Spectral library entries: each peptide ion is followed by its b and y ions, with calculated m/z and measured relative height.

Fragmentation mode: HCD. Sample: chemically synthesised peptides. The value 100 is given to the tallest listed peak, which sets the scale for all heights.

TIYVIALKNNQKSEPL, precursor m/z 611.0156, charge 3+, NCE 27
132.102,5 (y1); 215.139,71 (b2); 229.155,100 (y2); 358.197,3 (y3)
378.202,27 (b3); 445.229,1 (y4); 477.271,7 (b4); 529.285,7 (y9(2+))
573.324,6 (y5); 585.828,8 (y10(2+)); 590.355,2 (b5); 621.346,23 (y11(2+))
677.888,54 (y12(2+)); 727.422,26 (y13(2+)); 801.946,3 (b14(2+)); 808.954,87 (y14(2+))
815.426,2 (y7); 929.469,7 (y8); 1057.564,6 (y9); 1170.648,3 (y10)
1241.685,3 (y11)

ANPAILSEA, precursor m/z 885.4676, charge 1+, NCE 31
186.087,13 (b2); 283.140,26 (b3); 306.130,4 (y3); 354.177,100 (b4)
467.261,50 (b5); 532.298,3 (y5); 580.345,16 (b6); 667.377,3 (b7)
700.388,13 (y7)

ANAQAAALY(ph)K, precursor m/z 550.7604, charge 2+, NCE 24
147.113,3 (y1); 186.087,51 (b2); 257.124,36 (b3); 385.183,15 (b4)
390.142,20 (y2); 422.702,6 (y7(2+)); 456.220,14 (b5); 458.220,21 (y8(2+))
503.227,21 (y3); 515.242,10 (y9(2+)); 527.257,6 (b6); 574.264,40 (y4)
598.294,4 (b7); 645.301,69 (y5); 711.378,2 (b8); 716.338,100 (y6)
844.396,20 (y7); 915.434,56 (y8); 954.408,1 (b9); 1029.476,1 (y9)

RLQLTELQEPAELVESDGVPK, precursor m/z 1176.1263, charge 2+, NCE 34
147.113,12 (y1); 244.166,100 (y2); 343.234,4 (y3); 398.251,2 (b3)
400.255,10 (y4); 511.335,2 (b4); 515.282,2 (y5); 602.314,5 (y6)
604.835,2 (b10(2+)); 612.383,3 (b5); 640.354,3 (b11(2+)); 704.875,12 (b12(2+))
731.357,3 (y7); 741.425,10 (b6); 761.417,5 (b13(2+)); 830.425,3 (y8)
854.509,9 (b7); 982.568,14 (b8); 1111.611,50 (b9); 1143.589,2 (y11)
1240.642,4 (y12); 1279.700,6 (b11); 1408.743,15 (b12); 1521.827,6 (b13)
1620.896,6 (b14); 1749.938,5 (b15); 1951.997,4 (b17); 1954.002,2 (y18)

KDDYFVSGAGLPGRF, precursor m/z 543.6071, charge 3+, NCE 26
166.086,17 (y1); 238.634,23 (y4(2+)); 295.176,3 (y5(2+)); 322.187,15 (y2)
359.156,1 (b3); 379.209,3 (y3); 384.682,3 (b6(2+)); 387.716,2 (y8(2+))
428.198,2 (b7(2+)); 431.233,2 (y9(2+)); 456.709,1 (b8(2+)); 476.262,100 (y4)
492.227,6 (b9(2+)); 520.738,7 (b10(2+)); 522.219,3 (b4); 577.280,12 (b11(2+))
589.346,6 (y5); 625.806,14 (b12(2+)); 646.367,27 (y6); 654.317,4 (b13(2+))
669.288,11 (b5); 717.404,6 (y7); 768.356,12 (b6); 774.426,5 (y8)
855.388,3 (b7); 861.458,6 (y9); 912.410,11 (b8); 983.447,3 (b9)
1040.468,25 (b10); 1153.552,3 (b11)

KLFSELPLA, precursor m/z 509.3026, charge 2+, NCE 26
203.139,3 (y2); 300.192,25 (y3); 359.710,4 (b6(2+)); 389.255,2 (b3)
408.237,13 (b7(2+)); 413.276,2 (y4); 605.329,8 (b5); 718.413,100 (b6)
815.466,5 (b7); 928.550,12 (b8)

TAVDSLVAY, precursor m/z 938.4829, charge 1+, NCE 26
173.092,6 (b2); 253.118,3 (y2); 272.160,7 (b3); 352.187,3 (y3)
387.187,26 (b4); 465.271,2 (y4); 474.219,21 (b5); 587.304,100 (b6)
686.372,51 (b7); 757.409,19 (b8)